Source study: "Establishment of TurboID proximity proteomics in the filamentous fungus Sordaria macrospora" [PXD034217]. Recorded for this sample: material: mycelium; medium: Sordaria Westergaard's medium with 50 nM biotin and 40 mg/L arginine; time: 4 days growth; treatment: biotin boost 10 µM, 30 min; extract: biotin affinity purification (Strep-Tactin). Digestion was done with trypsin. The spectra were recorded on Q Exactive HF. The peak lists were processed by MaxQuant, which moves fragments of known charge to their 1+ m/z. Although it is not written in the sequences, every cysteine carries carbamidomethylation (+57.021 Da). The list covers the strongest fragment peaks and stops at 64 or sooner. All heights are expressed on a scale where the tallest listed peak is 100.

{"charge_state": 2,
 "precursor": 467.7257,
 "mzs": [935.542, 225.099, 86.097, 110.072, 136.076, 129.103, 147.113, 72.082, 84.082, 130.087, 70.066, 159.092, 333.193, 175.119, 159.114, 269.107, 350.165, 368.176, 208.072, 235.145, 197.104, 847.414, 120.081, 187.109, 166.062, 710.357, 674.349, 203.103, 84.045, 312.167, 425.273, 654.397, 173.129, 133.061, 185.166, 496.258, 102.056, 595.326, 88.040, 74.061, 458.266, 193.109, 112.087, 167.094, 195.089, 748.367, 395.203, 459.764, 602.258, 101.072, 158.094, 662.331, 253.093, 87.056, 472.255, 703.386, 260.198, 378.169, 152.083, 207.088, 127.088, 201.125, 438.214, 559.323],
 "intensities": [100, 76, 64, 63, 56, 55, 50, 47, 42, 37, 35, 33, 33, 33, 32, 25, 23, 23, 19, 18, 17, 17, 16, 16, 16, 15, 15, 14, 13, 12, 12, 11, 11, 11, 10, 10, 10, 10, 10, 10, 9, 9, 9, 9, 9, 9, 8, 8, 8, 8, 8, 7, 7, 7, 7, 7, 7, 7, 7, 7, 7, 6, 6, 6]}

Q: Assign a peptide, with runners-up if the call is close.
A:
1) SHN[Deamidated]VYWK (prob. 99%)

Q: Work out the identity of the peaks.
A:
| m/z | ion |
|---|---|
| 147.113 | y1 |
| 333.193 | y2 |
| 496.258 | y3 |
| 595.326 | y4 |
| 710.357 | y5 |
| 847.414 | y6 |
| 225.099 | b2 |
| 602.258 | b5 |
| 129.103 | y1-H2O |
| 130.087 | y1-NH3 |
| 207.088 | b2-H2O |
| 197.104 | a2 |
| 378.169 | int(N[Deamidated]VY) |
| 72.082 | immonium V |
| 84.082 | immonium K-NH3 |
| 110.072 | immonium H |
| 136.076 | immonium Y |
| 159.092 | immonium W |